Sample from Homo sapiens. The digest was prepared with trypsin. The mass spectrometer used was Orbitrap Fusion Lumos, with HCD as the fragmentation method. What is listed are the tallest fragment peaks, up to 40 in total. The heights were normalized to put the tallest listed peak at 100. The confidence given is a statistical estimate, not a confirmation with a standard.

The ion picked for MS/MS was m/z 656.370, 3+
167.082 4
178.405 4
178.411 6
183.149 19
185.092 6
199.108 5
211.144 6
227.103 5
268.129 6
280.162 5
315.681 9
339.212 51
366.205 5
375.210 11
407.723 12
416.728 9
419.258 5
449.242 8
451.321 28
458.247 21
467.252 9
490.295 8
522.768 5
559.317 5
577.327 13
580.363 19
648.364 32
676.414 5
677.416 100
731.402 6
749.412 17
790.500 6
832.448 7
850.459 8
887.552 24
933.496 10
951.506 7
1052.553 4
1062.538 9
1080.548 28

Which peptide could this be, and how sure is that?
[TMTpro]-NASATTTEPLPEK[TMTpro]
Certainty: 99%
Other contenders: n/a

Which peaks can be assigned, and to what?
183.149 (internal-PL-CO) | 199.108 (internal-EP-CO) | 211.144 (internal-PL) | 227.103 (internal-EP) | 339.212 (y3 2+) | 419.258 (b1) | 451.321 (y1) | 490.295 (b2) | 577.327 (b3) | 580.363 (y2) | 648.364 (b4) | 677.416 (y3) | 731.402 (b5-H2O) | 749.412 (b5) | 790.500 (y4) | 832.448 (b6-H2O) | 850.459 (b6) | 887.552 (y5) | 933.496 (b7-H2O) | 951.506 (b7) | 1052.553 (a8) | 1062.538 (b8-H2O) | 1080.548 (b8)

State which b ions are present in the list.
b1, b2, b3, b4, b5, b6, b7 and b8.

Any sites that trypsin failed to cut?
The peptide contains none.

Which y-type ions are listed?
y1, y2, y3, y4 and y5.